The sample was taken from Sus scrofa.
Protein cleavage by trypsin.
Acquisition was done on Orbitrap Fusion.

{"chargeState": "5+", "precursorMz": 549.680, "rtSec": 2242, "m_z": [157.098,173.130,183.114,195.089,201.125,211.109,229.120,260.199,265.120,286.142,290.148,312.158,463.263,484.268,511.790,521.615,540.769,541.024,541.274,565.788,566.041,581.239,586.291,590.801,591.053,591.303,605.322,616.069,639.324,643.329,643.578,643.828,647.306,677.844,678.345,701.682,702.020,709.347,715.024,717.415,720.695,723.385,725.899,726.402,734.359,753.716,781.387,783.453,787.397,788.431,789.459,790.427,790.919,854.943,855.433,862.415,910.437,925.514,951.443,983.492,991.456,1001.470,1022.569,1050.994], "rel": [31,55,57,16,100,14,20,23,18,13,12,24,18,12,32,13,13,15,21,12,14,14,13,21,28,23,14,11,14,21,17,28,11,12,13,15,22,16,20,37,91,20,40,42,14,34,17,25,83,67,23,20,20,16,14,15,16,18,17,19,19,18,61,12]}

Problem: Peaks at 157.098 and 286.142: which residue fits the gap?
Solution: Here the gap is 129.044, a match for glutamate (E) with its residue mass of 129.043.

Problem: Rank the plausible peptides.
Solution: GVEVTVGHEQEEGGKWPHAGTAEVIK (high, 99%)

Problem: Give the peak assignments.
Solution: 720.695: y20^3 | 787.397: y22^3 | 1022.569: y10 | 726.402: y14^2 13C | 725.899: y14^2 | 717.415: y7 | 753.716: y21^3 | 511.790: y10^2 | 157.098: b2 | 260.199: y2 | 702.020: y19^3 13C | 790.427: y15^2 | 983.492: y18^2 | 463.263: y9^2 | 925.514: y9 | 854.943: y16^2 | 910.437: b17^2 | 701.682: y19^3 | 286.142: b3 | 484.268: y14^3

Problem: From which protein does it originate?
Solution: DJ-1/PfpI domain-containing protein (A0A8D0VPR7), residues 483 to 508; number of other genes with the same peptide: 9.

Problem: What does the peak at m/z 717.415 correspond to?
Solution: That's y7 at m/z 717.415, in other words the last 7 residues (GTAEVIK), charge 1+.

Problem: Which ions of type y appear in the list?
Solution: y2, y7, y9, y10, y14, y15, y16, y18, y19, y20, y21 and y22.